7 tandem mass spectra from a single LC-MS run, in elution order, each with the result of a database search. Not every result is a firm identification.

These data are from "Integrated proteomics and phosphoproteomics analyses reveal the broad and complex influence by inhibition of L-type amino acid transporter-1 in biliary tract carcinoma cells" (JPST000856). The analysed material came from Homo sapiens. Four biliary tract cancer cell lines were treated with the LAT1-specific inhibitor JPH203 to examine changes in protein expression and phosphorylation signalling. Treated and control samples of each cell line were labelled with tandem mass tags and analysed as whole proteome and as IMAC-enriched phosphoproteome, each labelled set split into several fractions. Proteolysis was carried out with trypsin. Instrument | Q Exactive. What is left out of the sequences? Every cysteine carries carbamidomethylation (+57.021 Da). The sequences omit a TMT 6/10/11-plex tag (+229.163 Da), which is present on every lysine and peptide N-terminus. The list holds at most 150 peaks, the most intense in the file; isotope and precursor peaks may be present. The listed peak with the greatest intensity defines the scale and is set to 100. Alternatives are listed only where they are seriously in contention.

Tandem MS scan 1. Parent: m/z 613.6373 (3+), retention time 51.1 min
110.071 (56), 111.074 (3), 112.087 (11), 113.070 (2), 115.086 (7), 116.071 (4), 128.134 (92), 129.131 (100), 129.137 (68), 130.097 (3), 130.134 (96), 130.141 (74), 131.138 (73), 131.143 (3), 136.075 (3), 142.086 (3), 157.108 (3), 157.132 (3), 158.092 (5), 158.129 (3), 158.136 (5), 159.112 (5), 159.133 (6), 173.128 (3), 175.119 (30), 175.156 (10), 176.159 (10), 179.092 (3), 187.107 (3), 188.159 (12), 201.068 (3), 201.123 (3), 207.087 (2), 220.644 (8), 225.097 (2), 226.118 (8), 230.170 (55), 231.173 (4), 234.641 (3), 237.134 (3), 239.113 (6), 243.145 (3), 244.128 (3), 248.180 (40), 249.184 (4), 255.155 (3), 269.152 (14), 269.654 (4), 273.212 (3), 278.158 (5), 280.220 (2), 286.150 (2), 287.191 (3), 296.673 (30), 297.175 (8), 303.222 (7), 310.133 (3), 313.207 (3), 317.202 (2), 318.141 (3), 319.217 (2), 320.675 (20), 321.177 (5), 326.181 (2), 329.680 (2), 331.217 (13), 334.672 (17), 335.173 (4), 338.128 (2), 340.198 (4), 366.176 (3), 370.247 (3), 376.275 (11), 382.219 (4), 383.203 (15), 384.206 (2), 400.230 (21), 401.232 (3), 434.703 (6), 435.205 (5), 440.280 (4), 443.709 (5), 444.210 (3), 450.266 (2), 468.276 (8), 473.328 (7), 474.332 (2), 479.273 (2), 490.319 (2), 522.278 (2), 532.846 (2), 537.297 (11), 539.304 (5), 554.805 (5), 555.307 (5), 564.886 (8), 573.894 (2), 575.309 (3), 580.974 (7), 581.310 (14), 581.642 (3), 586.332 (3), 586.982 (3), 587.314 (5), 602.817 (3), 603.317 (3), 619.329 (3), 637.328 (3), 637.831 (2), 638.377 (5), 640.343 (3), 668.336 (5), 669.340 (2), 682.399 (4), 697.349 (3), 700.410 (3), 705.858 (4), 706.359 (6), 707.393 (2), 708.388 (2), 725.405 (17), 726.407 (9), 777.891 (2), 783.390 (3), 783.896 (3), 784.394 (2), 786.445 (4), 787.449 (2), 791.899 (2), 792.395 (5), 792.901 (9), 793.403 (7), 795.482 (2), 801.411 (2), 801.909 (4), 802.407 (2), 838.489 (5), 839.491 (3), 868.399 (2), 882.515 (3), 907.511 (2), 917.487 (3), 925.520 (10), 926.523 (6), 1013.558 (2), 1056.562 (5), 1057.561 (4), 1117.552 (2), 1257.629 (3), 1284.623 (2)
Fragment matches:
110.071: imm(H)
111.074: imm(H) M+1
112.087: imm(R-NH3)
128.134: tag reporter
129.131: tag reporter
129.137: tag reporter
130.134: tag reporter
130.141: tag reporter
131.138: tag reporter
131.143: tag reporter
157.108: y1-H2O
158.092: y1-NH3
175.119: y1
230.170: tag ion
231.173: tag ion M+1
234.641: b2^2
269.152: b3-H3PO4^2
269.654: b3-H3PO4^2 M+1
286.150: y2-NH3
303.222: a1
318.141: b3^2
331.217: b1
334.672: b4-H3PO4^2
335.173: b4-H3PO4^2 M+1
382.219: y3-H2O
383.203: y3-NH3
384.206: y3-NH3 M+1
400.230: y3
401.232: y3 M+1
440.280: a2
443.709: b6-H3PO4^2
444.210: b6-H3PO4^2 M+1
450.266: b2-H2O
468.276: b2
537.297: y9^2
539.304: y4-NH3
580.974: precursor-H3PO4^3
581.310: precursor-H3PO4^3 M+1
581.642: precursor-H3PO4^3 M+2
602.817: y10^2
603.317: y10^2 M+1
637.328: y11-H3PO4^2
637.831: y11-H3PO4^2 M+1
638.377: y5-NH3
668.336: b4-H3PO4
669.340: b4-H3PO4 M+1
705.858: y12-H3PO4^2
706.359: y12-H3PO4^2 M+1
725.405: y6-NH3
726.407: y6-NH3 M+1
838.489: y7-NH3
839.491: y7-NH3 M+1
925.520: y8-NH3
926.523: y8-NH3 M+1
1056.562: y9-NH3
1057.561: y9-NH3 M+1
Best match: THS[Phospho]MMSLSVRPQR
Certainty: 0.99
Other contenders: nothing close

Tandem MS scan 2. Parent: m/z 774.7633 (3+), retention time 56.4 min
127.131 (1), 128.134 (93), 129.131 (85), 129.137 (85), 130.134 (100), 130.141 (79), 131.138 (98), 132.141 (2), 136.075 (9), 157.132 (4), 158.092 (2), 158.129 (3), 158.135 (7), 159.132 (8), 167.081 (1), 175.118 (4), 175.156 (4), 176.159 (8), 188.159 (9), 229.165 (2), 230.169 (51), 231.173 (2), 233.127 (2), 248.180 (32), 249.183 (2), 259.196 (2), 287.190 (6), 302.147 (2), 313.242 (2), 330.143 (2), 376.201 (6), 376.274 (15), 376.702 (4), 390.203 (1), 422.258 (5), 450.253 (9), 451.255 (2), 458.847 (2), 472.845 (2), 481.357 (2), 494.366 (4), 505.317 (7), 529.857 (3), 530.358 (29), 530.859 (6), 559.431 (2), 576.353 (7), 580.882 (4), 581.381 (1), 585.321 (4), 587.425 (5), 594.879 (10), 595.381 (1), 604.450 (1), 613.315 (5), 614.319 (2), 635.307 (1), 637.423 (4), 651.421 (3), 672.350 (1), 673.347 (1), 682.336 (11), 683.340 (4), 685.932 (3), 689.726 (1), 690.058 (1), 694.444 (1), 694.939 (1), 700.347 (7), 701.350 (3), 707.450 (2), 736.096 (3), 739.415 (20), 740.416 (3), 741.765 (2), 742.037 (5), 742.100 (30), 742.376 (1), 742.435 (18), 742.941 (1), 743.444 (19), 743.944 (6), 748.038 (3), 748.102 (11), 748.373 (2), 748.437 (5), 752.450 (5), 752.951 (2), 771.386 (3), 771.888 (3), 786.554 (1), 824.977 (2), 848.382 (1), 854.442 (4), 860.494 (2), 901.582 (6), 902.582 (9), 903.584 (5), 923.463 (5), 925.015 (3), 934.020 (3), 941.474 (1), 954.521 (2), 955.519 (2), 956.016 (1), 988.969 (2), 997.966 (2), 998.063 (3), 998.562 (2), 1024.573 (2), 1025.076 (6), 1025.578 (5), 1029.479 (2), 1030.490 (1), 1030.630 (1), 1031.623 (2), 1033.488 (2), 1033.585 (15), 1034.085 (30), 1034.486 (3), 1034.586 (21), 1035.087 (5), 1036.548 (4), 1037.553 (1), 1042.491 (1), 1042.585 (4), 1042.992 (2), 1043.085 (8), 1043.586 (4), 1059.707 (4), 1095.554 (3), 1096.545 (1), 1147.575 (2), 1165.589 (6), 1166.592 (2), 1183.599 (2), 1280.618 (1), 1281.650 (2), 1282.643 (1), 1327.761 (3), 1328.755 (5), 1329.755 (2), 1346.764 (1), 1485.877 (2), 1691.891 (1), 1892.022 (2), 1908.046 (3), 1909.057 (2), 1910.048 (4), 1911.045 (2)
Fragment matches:
127.131: tag reporter
128.134: tag reporter
129.131: tag reporter
129.137: tag reporter
130.134: tag reporter
130.141: tag reporter
131.138: tag reporter
132.141: tag reporter M+1
136.075: imm(Y)
230.169: tag ion
231.173: tag ion M+1
376.274: y1
472.845: b2^2
505.317: y2
530.358: b3^2
530.859: b3^2 M+1
559.431: a1
576.353: y3
587.425: b1
594.879: b4^2
595.381: b4^2 M+1
651.421: b5^2
685.932: b6-H3PO4^2
739.415: y4
740.416: y4 M+1
742.100: precursor-H3PO4^3
742.435: precursor-H3PO4^3 M+1
743.444: b7-H3PO4^2
743.944: b7-H3PO4^2 M+1
824.977: b8-H3PO4^2
854.442: y5
860.494: b9-H3PO4^2
923.463: y6-H3PO4
925.015: b10-H3PO4^2
1036.548: y7-H3PO4
1037.553: y7-H3PO4 M+1
1059.707: b3
1165.589: y8-H3PO4
1166.592: y8-H3PO4 M+1
1280.618: y9-H3PO4
1485.877: b7-H3PO4
Best match: KKDELS[Phospho]DYAEK
Certainty: 0.99
Other contenders: nothing close

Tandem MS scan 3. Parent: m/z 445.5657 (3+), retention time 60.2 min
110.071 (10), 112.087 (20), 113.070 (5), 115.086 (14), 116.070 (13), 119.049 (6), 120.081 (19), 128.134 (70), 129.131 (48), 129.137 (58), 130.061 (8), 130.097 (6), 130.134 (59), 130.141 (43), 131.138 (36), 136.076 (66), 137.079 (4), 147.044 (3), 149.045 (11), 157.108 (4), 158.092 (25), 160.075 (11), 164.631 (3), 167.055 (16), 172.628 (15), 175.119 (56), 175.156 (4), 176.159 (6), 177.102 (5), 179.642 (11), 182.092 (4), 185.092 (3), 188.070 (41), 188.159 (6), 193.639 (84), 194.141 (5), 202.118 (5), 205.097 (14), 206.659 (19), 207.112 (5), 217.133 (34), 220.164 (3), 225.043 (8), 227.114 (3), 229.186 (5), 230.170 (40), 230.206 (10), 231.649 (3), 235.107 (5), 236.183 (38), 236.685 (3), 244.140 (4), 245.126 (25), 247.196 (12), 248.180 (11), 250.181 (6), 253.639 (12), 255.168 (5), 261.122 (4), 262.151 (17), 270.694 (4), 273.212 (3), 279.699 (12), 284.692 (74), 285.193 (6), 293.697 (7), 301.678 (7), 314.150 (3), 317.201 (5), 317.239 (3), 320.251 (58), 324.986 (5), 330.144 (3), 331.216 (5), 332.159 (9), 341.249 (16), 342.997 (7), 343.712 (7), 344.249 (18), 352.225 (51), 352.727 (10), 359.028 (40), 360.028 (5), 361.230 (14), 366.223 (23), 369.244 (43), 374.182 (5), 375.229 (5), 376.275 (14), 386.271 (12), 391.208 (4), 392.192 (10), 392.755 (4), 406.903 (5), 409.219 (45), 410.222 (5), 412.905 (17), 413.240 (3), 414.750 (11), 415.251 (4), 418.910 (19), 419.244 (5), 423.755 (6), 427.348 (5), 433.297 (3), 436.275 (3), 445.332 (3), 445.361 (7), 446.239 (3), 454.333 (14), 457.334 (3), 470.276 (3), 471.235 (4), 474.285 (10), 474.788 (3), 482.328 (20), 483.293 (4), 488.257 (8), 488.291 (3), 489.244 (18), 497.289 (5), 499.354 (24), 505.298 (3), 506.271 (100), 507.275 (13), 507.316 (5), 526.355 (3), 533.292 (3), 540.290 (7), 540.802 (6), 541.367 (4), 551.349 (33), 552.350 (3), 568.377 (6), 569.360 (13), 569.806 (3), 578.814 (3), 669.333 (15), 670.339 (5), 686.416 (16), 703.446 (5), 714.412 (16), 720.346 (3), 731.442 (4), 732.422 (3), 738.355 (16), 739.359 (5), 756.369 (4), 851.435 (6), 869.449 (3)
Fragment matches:
112.087: imm(R-NH3)
120.081: imm(F)
128.134: tag reporter
129.131: tag reporter
129.137: tag reporter
130.134: tag reporter
130.141: tag reporter
131.138: tag reporter
136.076: imm(Y)
137.079: imm(Y) M+1
157.108: y1-H2O
158.092: y1-NH3
175.119: y1
193.639: b1^2
194.141: b1^2 M+1
207.112: internal-FS-CO
230.170: tag ion
235.107: internal-FS
244.140: y2-H2O
245.126: y2-NH3
250.181: b2^2
253.639: y4^2
261.122: internal-YP
262.151: y2
284.692: b3-H3PO4^2
285.193: b3-H3PO4^2 M+1
314.150: internal-PFS-H2O
332.159: internal-PFS
366.223: b4-H3PO4^2
386.271: b1
391.208: y3-H2O
392.192: y3-NH3
409.219: y3
410.222: y3 M+1
412.905: precursor-H3PO4^3
413.240: precursor-H3PO4^3 M+1
414.750: b5-H3PO4^2
415.251: b5-H3PO4^2 M+1
482.328: b2-NH3
488.257: y4-H2O
489.244: y4-NH3
499.354: b2
506.271: y4
507.275: y4 M+1
568.377: b3-H3PO4
669.333: y5
670.339: y5 M+1
731.442: b4-H3PO4
738.355: y6-H3PO4
739.359: y6-H3PO4 M+1
851.435: y7-H3PO4
Best match: RLS[Phospho]YPFSR
Certainty: 0.99
Other contenders: nothing close

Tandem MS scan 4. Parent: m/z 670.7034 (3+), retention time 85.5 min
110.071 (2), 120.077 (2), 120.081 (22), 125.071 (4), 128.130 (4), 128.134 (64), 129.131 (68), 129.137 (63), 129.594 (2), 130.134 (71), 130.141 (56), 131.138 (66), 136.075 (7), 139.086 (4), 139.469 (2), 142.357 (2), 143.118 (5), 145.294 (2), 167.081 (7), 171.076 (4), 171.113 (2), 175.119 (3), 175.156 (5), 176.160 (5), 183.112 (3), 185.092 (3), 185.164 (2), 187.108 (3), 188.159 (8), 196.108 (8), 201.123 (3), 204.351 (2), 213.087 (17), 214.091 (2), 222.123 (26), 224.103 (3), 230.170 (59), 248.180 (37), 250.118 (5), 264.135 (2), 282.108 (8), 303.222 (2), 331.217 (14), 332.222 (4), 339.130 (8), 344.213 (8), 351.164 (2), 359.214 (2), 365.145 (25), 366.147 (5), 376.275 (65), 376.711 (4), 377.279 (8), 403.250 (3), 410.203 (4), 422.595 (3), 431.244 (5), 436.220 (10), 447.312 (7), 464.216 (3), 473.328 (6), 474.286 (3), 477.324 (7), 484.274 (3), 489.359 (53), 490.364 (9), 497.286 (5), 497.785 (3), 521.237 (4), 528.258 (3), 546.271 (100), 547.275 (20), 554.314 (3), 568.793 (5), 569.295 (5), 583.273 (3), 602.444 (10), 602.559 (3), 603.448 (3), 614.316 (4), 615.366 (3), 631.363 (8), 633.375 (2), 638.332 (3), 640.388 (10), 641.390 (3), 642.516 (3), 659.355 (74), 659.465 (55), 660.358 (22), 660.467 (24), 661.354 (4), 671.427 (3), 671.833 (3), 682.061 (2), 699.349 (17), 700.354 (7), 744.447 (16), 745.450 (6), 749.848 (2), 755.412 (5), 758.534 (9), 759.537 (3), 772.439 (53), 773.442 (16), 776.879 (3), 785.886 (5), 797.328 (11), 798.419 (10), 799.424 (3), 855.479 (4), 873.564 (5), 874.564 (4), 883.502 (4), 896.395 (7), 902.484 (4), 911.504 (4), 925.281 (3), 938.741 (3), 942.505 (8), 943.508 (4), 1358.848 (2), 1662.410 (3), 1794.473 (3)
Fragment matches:
128.130: tag reporter
128.134: tag reporter
129.131: tag reporter
129.137: tag reporter
130.134: tag reporter
130.141: tag reporter
131.138: tag reporter
143.118: internal-GL-CO
171.113: internal-GL
185.092: internal-PD-CO
213.087: internal-PD
214.091: internal-PD M+1
230.170: tag ion
344.213: b1
376.275: y1
377.279: y1 M+1
403.250: a2
431.244: b2
489.359: y2
490.364: y2 M+1
528.258: b3-H2O
546.271: b3
547.275: b3 M+1
602.444: y3
603.448: y3 M+1
631.363: a4
659.355: b4
659.465: y4
660.358: b4 M+1
660.467: y4 M+1
744.447: a5
745.450: a5 M+1
755.412: b5-NH3
758.534: y5
759.537: y5 M+1
772.439: b5
773.442: b5 M+1
855.479: b6-H2O
873.564: y6
874.564: y6 M+1
942.505: b7-H3PO4
943.508: b7-H3PO4 M+1
Best match: NSDLLTS[Phospho]PDVGLLK
Certainty: 0.85
Other contenders: NSDLLT[Phospho]SPDVGLLK (0.15)

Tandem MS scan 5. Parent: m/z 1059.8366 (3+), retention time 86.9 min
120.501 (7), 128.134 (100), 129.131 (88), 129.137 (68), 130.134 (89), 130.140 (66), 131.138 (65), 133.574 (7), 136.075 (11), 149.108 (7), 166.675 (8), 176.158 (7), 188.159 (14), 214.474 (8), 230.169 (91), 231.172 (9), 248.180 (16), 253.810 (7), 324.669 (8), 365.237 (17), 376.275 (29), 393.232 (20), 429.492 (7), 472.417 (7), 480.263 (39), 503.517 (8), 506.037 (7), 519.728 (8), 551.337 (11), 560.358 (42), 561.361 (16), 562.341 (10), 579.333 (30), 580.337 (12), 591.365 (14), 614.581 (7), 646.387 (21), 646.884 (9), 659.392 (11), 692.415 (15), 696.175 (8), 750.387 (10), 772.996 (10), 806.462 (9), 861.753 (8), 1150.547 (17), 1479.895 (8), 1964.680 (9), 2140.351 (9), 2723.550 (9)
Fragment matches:
128.134: tag reporter
129.131: tag reporter
129.137: tag reporter
130.134: tag reporter
130.140: tag reporter
131.138: tag reporter
136.075: imm(Y)
230.169: tag ion
231.172: tag ion M+1
365.237: a1
376.275: y1
393.232: b1
480.263: b2
551.337: a3
560.358: y3
561.361: y3 M+1
579.333: b3
580.337: b3 M+1
692.415: b4
806.462: b5
1150.547: b8
Best match: YSVLNNDDYFADVS[Phospho]PLRATS[Phospho]PSK
Certainty: 0.40
Other contenders: YSVLNNDDYFADVSPLRAT[Phospho]S[Phospho]PSK (0.20); YSVLNNDDY[Phospho]FADVSPLRATS[Phospho]PSK (0.15); YSVLNNDDYFADVS[Phospho]PLRAT[Phospho]SPSK (0.05)

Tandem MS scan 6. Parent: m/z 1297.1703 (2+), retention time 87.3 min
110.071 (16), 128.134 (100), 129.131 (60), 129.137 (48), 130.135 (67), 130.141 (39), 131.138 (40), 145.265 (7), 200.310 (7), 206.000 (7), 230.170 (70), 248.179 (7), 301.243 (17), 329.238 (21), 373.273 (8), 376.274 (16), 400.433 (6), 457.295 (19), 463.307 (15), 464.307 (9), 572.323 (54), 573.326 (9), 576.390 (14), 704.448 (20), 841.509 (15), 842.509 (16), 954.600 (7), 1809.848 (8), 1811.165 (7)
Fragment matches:
110.071: imm(H)
128.134: tag reporter
129.131: tag reporter
129.137: tag reporter
130.135: tag reporter
130.141: tag reporter
131.138: tag reporter
230.170: tag ion
301.243: a1
329.238: b1
376.274: y1
457.295: b2
463.307: y2
464.307: y2 M+1
572.323: b3
573.326: b3 M+1
576.390: y3
704.448: y4
841.509: y5
842.509: y5 M+1
954.600: y6
Best match: VQDTS[Phospho]NTGLGEDIIHQLSK
Certainty: 0.45
Other contenders: VQDTSNT[Phospho]GLGEDIIHQLSK (0.25); VQDT[Phospho]SNTGLGEDIIHQLSK (0.25)

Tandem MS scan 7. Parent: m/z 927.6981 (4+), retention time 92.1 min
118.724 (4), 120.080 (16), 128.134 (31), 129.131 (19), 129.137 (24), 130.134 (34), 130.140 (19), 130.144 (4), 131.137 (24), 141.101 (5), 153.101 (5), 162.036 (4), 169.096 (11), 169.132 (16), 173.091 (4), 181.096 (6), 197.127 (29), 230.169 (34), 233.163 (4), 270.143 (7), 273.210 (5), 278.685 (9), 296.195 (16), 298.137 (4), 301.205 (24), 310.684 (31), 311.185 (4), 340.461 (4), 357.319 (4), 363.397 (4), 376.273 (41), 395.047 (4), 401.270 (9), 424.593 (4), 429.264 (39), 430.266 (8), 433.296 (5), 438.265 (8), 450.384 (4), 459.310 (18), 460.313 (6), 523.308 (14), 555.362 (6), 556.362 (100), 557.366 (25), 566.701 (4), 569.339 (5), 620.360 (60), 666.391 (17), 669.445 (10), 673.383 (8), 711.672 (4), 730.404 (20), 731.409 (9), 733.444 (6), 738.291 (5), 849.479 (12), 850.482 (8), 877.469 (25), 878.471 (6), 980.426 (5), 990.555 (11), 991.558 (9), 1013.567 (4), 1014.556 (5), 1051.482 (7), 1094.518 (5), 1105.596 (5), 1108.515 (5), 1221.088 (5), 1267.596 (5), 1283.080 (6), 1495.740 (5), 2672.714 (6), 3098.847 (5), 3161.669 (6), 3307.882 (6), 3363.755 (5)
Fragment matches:
120.080: imm(F)
128.134: tag reporter
129.131: tag reporter
129.137: tag reporter
130.134: tag reporter
130.140: tag reporter
130.144: tag reporter
131.137: tag reporter
141.101: internal-PA-CO
169.096: internal-PA
169.132: internal-PV-CO
197.127: internal-PV
230.169: tag ion
273.210: a1
278.685: y3-CH4SO^2
296.195: internal-PVV
301.205: b1
310.684: y3^2
311.185: y3^2 M+1
376.273: y1
401.270: a2
429.264: b2
430.266: b2 M+1
459.310: y2-CH4SO
460.313: y2-CH4SO M+1
523.308: y2
556.362: y3-CH4SO
557.366: y3-CH4SO M+1
620.360: y3
669.445: y4-CH4SO
673.383: b4
730.404: b5
731.409: b5 M+1
733.444: y4
849.479: a6
850.482: a6 M+1
877.469: b6
878.471: b6 M+1
990.555: b7
991.558: b7 M+1
Best match: AQPFGFIDS[Phospho]DTDAEEERIPAT[Phospho]PVVIPM[Oxidation]K
Certainty: 0.50
Other contenders: AQPFGFIDSDT[Phospho]DAEEERIPAT[Phospho]PVVIPM[Oxidation]K (0.30); AQPFGFIDS[Phospho]DT[Phospho]DAEEERIPATPVVIPM[Oxidation]K (0.10)